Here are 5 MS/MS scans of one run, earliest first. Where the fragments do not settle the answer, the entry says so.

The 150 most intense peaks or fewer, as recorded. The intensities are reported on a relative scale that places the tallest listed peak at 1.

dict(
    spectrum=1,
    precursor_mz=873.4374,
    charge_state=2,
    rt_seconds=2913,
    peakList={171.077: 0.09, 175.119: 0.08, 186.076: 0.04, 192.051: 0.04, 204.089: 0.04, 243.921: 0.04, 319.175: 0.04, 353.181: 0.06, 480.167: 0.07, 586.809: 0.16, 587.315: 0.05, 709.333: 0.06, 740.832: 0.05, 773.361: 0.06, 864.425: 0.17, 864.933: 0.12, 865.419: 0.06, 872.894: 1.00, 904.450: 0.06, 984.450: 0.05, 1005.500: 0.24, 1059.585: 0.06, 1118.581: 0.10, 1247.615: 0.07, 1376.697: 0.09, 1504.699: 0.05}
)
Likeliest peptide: QIQEEITGNTEALSGR
Estimated probability: 0.90
Peaks accounted for: 175.12: y1, 319.18: y3, 904.45: y9, 1005.50: y10, 1118.58: y11, 1247.62: y12, 353.18: b3-NH3, 864.43: prec-H2O(2+), 864.93: prec-H2O(2+) 13C

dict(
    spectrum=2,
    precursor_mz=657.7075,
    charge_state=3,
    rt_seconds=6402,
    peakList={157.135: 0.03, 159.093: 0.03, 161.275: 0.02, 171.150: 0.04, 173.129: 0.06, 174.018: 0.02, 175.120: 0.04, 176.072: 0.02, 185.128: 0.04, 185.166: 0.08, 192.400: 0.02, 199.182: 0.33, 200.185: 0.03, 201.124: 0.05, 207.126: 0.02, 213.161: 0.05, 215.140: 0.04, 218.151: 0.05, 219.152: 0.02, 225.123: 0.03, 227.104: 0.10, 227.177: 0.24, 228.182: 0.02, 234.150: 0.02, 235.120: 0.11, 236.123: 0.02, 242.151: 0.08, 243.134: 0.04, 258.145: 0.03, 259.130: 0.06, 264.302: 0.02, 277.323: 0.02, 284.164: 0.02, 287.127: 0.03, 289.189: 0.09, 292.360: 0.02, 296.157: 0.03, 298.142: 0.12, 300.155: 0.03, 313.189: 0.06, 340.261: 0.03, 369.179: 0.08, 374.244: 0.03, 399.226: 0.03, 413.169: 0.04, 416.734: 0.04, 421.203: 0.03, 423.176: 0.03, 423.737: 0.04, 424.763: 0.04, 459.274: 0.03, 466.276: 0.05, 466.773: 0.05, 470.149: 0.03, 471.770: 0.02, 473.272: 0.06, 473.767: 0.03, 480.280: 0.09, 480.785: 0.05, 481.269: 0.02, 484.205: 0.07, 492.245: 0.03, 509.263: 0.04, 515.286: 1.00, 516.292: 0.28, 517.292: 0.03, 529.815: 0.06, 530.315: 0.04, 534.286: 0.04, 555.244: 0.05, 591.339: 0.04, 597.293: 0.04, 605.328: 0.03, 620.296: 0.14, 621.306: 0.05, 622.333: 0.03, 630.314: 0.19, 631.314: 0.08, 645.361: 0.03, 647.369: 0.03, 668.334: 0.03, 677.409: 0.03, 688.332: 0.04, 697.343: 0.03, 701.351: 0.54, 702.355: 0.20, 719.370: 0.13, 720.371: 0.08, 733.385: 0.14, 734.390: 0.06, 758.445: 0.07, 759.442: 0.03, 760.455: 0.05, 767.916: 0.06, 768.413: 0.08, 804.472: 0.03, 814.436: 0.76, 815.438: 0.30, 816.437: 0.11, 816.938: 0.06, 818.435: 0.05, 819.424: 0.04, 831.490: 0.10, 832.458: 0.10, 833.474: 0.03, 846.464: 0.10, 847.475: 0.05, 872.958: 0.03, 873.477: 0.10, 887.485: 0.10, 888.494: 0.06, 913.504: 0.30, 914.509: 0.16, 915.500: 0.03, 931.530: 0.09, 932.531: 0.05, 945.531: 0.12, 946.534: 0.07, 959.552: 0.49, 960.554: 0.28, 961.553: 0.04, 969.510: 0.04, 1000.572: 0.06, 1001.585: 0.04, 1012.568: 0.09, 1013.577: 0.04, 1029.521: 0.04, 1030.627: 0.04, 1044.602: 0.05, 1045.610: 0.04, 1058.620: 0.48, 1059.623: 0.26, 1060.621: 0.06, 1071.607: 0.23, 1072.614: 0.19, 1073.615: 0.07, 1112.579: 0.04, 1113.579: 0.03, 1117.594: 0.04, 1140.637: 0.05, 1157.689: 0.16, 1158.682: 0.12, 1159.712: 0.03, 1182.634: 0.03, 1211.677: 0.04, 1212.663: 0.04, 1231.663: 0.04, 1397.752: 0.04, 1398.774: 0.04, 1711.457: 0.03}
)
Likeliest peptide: LLLPHWAQVVLADPEAAK
Estimated probability: 0.99
Peaks accounted for: 218.15: y2, 289.19: y3, 515.29: y5, 258.15: y5(2+), 630.31: y6, 701.35: y7, 814.44: y8, 913.50: y9, 1012.57: y10, 1140.64: y11, 1211.68: y12, 1397.75: y13, 767.92: y14(2+), 227.18: b2, 340.26: b3, 760.46: b6, 831.49: b7, 959.55: b8, 480.28: b8(2+), 1058.62: b9, 529.82: b9(2+), 1157.69: b10, 201.12: y2-NH3, 471.77: b8-NH3(2+), 199.18: a2, 1030.63: a9, 157.14: int LA-CO, 185.13: int LA, 185.17: int VL-CO, 207.13: int PH-CO, 213.16: int VL, 227.10: int PE, 235.12: int PH, 298.14: int PEA, 300.16: int LAD, 369.18: int PEAA, 399.23: int VLAD, 413.17: int ADPE, 421.20: int PHW, 534.29: int LPHW, 620.30: int PHWAQ, 719.37: int PHWAQV, 159.09: immonium W, 200.19: a2 13C, 228.18: b2 13C, 236.12: int PH 13C, 480.79: b8(2+) 13C, 516.29: y5 13C, 517.29: y5 13C2, 530.32: b9(2+) 13C, 631.31: y6 13C, 702.36: y7 13C, 720.37: int PHWAQV 13C, 768.41: y14(2+) 13C, 815.44: y8 13C, 816.44: y8 13C2, 914.51: y9 13C, 960.55: b8 13C, 961.55: b8 13C2, 1013.58: y10 13C, 1059.62: b9 13C, 1060.62: b9 13C2, 1158.68: b10 13C

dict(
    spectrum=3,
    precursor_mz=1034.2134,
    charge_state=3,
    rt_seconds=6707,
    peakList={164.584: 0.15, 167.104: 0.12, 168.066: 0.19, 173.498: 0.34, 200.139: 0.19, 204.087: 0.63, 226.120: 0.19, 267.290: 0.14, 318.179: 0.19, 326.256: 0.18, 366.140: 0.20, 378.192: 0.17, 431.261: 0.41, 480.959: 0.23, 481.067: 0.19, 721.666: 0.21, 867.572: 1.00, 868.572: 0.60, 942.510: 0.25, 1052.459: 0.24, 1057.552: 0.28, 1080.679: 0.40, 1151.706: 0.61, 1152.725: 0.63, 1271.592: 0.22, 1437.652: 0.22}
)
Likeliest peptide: LLESKEELDSLM(ox)TDETVANVPILILGNK
Estimated probability: 0.90
Peaks accounted for: 318.18: y3, 431.26: y4, 867.57: y8, 1080.68: y10, 1151.71: y11, 942.51: b8, 1057.55: b9, 868.57: y8 13C

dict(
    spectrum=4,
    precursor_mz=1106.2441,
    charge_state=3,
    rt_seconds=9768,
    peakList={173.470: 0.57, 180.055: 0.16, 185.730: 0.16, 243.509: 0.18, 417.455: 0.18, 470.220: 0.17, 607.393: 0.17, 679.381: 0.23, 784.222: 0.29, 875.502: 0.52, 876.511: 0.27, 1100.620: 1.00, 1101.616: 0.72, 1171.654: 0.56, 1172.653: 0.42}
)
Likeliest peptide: DAFQEVFGLAVVIGEAGQSNIAPQPVGYAAGLK
Estimated probability: 0.60
Other possibilities: other (confidence 0.40)
Peaks accounted for: 679.38: y7, 875.50: y9, 1100.62: y11, 1171.65: y12, 876.51: y9 13C, 1101.62: y11 13C, 1172.65: y12 13C

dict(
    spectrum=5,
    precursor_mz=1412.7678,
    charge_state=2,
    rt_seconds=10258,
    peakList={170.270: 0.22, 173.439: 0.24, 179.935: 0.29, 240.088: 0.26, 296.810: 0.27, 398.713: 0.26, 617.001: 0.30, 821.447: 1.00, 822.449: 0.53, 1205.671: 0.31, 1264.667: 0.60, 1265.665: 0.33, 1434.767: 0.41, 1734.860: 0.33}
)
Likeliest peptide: ALGGVGPVDLLVNNAAVALMQPFLDTTK
Estimated probability: 0.60
Other possibilities: other (confidence 0.40)
Peaks accounted for: 821.45: y7, 1264.67: y11, 1434.77: y13, 1205.67: b13, 822.45: y7 13C, 1265.67: y11 13C

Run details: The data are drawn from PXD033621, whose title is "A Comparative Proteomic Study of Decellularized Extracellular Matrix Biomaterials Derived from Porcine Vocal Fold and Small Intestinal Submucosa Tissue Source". The sample is from Sus scrofa. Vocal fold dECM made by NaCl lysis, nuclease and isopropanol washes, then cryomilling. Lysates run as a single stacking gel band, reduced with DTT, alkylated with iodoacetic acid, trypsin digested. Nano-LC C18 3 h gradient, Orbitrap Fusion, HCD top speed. Sample conditions: material: vocal fold; treatment: decellularized. The digesting enzyme was trypsin. Instrument: Orbitrap Fusion.